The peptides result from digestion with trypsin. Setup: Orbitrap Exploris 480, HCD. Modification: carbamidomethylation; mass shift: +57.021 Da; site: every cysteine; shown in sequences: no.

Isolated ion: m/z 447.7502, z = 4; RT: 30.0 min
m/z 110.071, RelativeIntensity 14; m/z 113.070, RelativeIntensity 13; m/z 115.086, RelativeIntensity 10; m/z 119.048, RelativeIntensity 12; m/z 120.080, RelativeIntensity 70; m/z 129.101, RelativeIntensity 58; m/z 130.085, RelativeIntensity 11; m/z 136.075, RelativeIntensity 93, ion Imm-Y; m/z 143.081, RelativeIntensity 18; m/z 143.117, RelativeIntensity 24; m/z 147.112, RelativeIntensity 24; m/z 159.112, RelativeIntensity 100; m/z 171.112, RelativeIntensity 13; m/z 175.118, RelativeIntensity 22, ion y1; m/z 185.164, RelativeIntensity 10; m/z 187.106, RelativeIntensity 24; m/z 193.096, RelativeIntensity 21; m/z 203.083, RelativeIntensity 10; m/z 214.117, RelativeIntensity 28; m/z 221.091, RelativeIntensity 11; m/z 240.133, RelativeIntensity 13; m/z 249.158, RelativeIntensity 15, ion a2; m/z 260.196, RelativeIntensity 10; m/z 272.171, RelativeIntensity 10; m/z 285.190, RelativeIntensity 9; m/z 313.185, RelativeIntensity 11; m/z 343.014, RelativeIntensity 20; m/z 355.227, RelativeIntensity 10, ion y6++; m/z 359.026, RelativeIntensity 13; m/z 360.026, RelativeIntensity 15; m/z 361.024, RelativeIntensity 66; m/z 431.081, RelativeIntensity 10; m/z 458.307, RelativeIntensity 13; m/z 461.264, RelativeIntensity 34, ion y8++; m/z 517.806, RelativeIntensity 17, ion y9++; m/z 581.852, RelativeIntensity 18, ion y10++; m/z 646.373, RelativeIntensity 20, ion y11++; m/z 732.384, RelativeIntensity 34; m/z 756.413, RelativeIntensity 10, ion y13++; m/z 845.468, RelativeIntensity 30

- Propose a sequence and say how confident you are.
  LYGYEKLPDRPPLAR
Reliability: secure, 99%
Could also be: n/a

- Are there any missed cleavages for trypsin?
  After K6; 1 in total.

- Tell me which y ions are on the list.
  y1, y6, y8, y9, y10, y11 and y13.

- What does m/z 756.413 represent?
  At m/z 756.413 the ion is y13++, which denotes the last 13 residues (GYEKLPDRPPLAR), charge 2+.